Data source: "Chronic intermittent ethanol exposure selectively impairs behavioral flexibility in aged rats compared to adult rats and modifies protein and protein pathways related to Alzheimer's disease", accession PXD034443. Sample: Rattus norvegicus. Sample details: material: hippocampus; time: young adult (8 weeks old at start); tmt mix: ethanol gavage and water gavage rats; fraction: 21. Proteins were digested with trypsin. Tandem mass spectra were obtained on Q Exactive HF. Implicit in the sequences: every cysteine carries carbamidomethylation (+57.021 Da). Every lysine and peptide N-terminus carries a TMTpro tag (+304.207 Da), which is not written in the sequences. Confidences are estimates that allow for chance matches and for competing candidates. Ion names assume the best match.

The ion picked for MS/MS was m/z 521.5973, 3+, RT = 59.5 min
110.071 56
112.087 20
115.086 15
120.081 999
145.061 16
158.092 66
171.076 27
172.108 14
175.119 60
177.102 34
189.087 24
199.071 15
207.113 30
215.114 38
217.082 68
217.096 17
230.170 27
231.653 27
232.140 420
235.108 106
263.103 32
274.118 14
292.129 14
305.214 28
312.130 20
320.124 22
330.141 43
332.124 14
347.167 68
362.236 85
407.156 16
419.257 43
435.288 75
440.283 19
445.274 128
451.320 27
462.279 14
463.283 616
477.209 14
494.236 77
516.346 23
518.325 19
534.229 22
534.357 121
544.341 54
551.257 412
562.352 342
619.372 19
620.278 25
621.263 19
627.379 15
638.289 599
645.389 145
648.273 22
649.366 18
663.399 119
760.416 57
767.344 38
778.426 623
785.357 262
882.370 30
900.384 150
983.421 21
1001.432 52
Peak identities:
m/z 175.12: y1+
m/z 232.14: y2+
m/z 347.17: y3+
m/z 494.24: y4+
m/z 551.26: y5+
m/z 638.29: y6+
m/z 785.36: y7+
m/z 900.38: y8+
m/z 1001.43: y9+
m/z 362.24: b1+
m/z 463.28: b2+
m/z 562.35: b3+
m/z 663.40: b4+
m/z 778.43: b5+
m/z 158.09: y1-NH3+
m/z 215.11: y2-NH3+
m/z 330.14: y3-NH3+
m/z 477.21: y4-NH3+
m/z 534.23: y5-NH3+
m/z 620.28: y6-H2O+
m/z 621.26: y6-NH3+
m/z 767.34: y7-H2O+
m/z 882.37: y8-H2O+
m/z 983.42: y9-H2O+
m/z 445.27: b2-H2O+
m/z 544.34: b3-H2O+
m/z 645.39: b4-H2O+
m/z 760.42: b5-H2O+
m/z 435.29: a2+
m/z 534.36: a3+
m/z 145.06: internal SG
m/z 189.09: internal TD-CO
m/z 199.07: internal TD-H2O
m/z 207.11: internal FS-CO
m/z 217.08: internal TD
m/z 217.10: internal FS-H2O
m/z 235.11: internal FS
m/z 263.10: internal DF
m/z 274.12: internal FSG-H2O
m/z 292.13: internal FSG
m/z 320.12: internal GFD
m/z 407.16: internal DFSG
m/z 112.09: immonium R-NH3
m/z 120.08: immonium F
m/z 305.21: whole tag
First choice: GTVTDFSGFDGR
P(correct): 99%
PTMs: only the fixed ones | Matched intensity: 93% | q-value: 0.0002 | Species: Rattus norvegicus | Measured neutral mass: 1561.770 Da | Stretches of unproven order: none